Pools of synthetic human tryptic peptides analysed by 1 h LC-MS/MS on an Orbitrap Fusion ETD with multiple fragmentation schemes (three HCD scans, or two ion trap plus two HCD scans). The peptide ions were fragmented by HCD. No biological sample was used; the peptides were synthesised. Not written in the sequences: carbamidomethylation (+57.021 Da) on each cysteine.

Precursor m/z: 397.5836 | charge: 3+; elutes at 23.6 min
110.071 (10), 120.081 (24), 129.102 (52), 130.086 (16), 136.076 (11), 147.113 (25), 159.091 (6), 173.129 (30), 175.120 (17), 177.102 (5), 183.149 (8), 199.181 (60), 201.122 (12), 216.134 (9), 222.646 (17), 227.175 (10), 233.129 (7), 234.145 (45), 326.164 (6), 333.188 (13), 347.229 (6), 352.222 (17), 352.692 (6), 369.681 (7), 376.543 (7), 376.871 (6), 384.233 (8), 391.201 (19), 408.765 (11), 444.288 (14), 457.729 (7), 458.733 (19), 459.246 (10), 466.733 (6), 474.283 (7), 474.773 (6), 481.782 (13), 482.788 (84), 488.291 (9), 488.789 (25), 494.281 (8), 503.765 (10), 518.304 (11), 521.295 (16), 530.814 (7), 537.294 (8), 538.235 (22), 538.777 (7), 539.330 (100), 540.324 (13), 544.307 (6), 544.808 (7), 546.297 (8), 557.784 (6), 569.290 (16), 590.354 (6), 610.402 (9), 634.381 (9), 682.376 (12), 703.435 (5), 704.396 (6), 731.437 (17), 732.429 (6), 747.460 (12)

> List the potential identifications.
LINIRHPISK
Assignment confidence: 99%
Other candidates: n/a

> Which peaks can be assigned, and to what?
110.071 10 immonium H
120.081 24 ?
129.102 52 y1-H2O+
130.086 16 y1-NH3+
136.076 11 ?
147.113 25 y1+
159.091 6 ?
173.129 30 internal-IS-CO
175.120 17 ?
177.102 5 ?
183.149 8 ?
199.181 60 a2+
201.122 12 internal-IS
216.134 9 y2-H2O+
222.646 17 y4++
227.175 10 b2+
233.129 7 ?
234.145 45 y2+
326.164 6 ?
333.188 13 ?
347.229 6 y3+
352.222 17 ?
352.692 6 ?
369.681 7 ?
376.543 7 ?
376.871 6 ?
384.233 8 internal-NIR
391.201 19 ?
408.765 11 ?
444.288 14 ?
457.729 7 ?
458.733 19 ?
459.246 10 ?
466.733 6 ?
474.283 7 ?
474.773 6 ?
481.782 13 ?
482.788 84 y8++
488.291 9 ?
488.789 25 ?
494.281 8 ?
503.765 10 ?
518.304 11 ?
521.295 16 internal-NIRH
530.814 7 y9-NH3++
537.294 8 ?
538.235 22 ?
538.777 7 ?
539.330 100 y9++
540.324 13 ?
544.307 6 ?
544.808 7 ?
546.297 8 ?
557.784 6 ?
569.290 16 ?
590.354 6 ?
610.402 9 b5+
634.381 9 ?
682.376 12 ?
703.435 5 ?
704.396 6 ?
731.437 17 ?
732.429 6 ?
747.460 12 b6+

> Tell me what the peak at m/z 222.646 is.
m/z 222.646 = y4++; the last 4 residues (PISK), charge 2+.

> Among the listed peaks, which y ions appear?
y1, y2, y3, y4, y8 and y9.

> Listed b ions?
b2, b5 and b6.

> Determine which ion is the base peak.
You are looking at y9++ at m/z 539.330, which corresponds to the last 9 residues (INIRHPISK), charge 2+.